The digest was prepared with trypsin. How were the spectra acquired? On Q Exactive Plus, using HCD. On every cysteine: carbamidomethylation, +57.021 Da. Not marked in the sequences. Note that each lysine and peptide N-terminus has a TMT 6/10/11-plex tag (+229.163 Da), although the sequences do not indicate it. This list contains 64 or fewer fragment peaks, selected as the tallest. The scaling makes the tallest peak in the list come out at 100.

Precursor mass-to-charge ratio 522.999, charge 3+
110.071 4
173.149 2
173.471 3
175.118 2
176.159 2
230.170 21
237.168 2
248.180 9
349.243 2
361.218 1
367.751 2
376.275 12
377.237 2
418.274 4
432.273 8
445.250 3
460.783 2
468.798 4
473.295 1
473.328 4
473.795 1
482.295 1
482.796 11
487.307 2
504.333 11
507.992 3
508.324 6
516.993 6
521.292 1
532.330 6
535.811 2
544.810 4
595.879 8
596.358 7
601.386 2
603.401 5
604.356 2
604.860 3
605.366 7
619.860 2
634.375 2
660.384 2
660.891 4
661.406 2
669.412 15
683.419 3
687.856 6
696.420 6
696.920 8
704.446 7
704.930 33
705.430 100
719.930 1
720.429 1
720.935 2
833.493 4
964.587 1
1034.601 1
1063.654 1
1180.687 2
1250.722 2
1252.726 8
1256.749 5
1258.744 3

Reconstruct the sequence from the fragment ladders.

Precursor: m/z 522.999; charge: 3+; neutral mass: 1565.975 Da.

From a start of water plus a proton (19.018), the y ions read from the C-terminal end:
y1 376.275: +357.257 = K(+229.16)
y2 504.333: +128.058 = Q
y3 603.401: +99.068 = V
y4 704.446: +101.045 = T
y5 833.493: +129.047 = E
From the end of the y ladder to the whole peptide (MH+): 733.49 = a gap (could be F + K(+229.16), after taking off the terminal +229.16, in either order)

b series, N-terminal residue first, counted from a proton (1.007):
b1 377.237: +376.230 = F with the terminal +229.16
b ion 964.587: +587.350 = an unassigned stretch
b ion 1063.654: +99.067 = V
Between the last b ion and the whole peptide (MH+ - H2O): 485.32 = a gap (could be K(+229.16) + Q, in either order)

b 377.237 plus y 833.493 differs from the neutral mass plus two protons by 357.26 = K(+229.16)

FKETVQK, calculated mass 1565.975 Da, is the peptide that was matched.

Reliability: high
Interpreted peaks: 230.170 (whole tag) | 349.243 (a1) | 367.751 (b2++) | 376.275 (y1) | 377.237 (b1) | 432.273 (b3++) | 473.795 (b4-H2O++) | 482.796 (b4++) | 487.307 (y2-NH3) | 504.333 (y2) | 516.993 (precursor-H2O+++) | 532.330 (b5++) | 595.879 (y6++) | 596.358 (b6++) | 603.401 (y3) | 704.446 (y4) | 833.493 (y5) | 964.587 (b4) | 1063.654 (b5)